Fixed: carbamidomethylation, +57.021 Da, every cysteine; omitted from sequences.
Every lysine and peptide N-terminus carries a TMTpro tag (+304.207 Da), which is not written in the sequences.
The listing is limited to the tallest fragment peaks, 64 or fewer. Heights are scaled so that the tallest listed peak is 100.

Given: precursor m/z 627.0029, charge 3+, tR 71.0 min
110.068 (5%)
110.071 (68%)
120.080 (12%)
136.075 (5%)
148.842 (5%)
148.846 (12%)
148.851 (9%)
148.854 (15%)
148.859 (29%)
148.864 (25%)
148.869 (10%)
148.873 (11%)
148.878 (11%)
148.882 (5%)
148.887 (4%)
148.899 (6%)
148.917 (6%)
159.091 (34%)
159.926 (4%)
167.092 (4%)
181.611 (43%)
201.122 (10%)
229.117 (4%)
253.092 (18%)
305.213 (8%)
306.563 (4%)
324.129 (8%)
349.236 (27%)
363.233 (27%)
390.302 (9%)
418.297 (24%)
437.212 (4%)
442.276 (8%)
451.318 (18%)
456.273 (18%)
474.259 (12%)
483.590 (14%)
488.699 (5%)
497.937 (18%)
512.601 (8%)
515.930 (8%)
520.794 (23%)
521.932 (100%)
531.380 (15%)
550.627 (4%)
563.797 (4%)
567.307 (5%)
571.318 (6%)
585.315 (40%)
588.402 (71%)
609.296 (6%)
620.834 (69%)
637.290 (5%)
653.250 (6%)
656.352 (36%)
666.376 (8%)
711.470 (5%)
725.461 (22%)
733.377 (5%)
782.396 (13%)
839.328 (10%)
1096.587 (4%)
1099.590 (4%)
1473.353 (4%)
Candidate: LLGHWEEAAHDLAL
ID confidence: very strong, 99%
Mods: only the fixed ones | Elemental formula: C80[13C]7H132N20[15N]2O24 | Share of listed intensity explained: 50% | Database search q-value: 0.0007 | Peptide ends: one end was not made by the enzyme | Residues whose order the peaks leave open: H10-D11, L12-L14
Labelled peaks:
110.071 imm H
159.091 imm W
201.122 internal DL-CO
229.117 internal DL
253.092 internal HD
305.213 tag ion
324.129 internal AHD
363.233 b4++
390.302 a1
418.297 b1
437.212 internal AHDL
456.273 b5++
520.794 b6++
531.380 b2
585.315 b7++
588.402 b3
620.834 b8++
656.352 b9++
725.461 b4
782.396 b11++

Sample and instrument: Sample organism: Homo sapiens. Sample details: material: Merkel cell carcinoma cells. For digestion, trypsin was used. Setup: Orbitrap Eclipse, HCD.